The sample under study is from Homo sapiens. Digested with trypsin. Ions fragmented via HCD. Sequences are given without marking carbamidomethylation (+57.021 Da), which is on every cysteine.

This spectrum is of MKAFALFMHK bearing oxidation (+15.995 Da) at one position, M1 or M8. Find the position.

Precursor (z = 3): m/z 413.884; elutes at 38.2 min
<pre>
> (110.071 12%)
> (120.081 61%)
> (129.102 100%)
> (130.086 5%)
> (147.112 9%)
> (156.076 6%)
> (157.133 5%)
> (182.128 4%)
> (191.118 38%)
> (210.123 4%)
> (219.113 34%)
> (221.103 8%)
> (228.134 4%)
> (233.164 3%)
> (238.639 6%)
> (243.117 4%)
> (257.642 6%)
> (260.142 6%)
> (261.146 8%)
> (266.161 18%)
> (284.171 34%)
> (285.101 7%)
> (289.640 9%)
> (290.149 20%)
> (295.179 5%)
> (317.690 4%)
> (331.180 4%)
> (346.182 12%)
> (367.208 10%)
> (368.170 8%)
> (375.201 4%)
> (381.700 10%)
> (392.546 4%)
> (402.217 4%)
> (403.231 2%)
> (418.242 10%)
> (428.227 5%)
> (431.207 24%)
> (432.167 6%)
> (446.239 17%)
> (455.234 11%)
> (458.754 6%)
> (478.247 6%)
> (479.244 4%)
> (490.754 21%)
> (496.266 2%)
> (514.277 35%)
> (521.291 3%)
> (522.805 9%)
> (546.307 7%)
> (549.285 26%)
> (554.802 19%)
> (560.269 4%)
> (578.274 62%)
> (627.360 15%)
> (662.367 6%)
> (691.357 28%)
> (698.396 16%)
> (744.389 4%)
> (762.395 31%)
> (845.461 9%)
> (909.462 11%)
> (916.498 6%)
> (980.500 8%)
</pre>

The modification is located at M8, i.e. MKAFALFM[Oxidation]HK. The evidence from y4 at 578.274, y5 at 691.357 and y6 at 762.395 fits M8 and not M1.

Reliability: very high
Annotation: H immonium (110.071), F immonium (120.081), y1-H2O (129.102), y1-NH3 (130.086), y1 (147.112), int(AF-CO) (191.118), int(AF) (219.113), b2-NH3 (243.117), y4-CH4SO²⁺ (257.642), b2 (260.142), y2-H2O (266.161), y2 (284.171), int(M[Oxidation]H) (285.101), y4²⁺ (289.640), int(AFA) (290.149), b3 (331.180), y5²⁺ (346.182), y3-CH4SO (367.208), y6²⁺ (381.700), int(AFAL) (403.231), int(KAFA) (418.242), y3 (431.207), int(FM[Oxidation]H) (432.167), y7²⁺ (455.234), y8-CH4SO²⁺ (458.754), b4 (478.247), y8²⁺ (490.754), y4-CH4SO (514.277), a5 (521.291), y9-CH4SO²⁺ (522.805), b5 (549.285), y9²⁺ (554.802), y4 (578.274), y5-CH4SO (627.360), b6 (662.367), y5 (691.357), y6-CH4SO (698.396), y6 (762.395), y7-CH4SO (845.461), y7 (909.462), y8-CH4SO (916.498), y8 (980.500)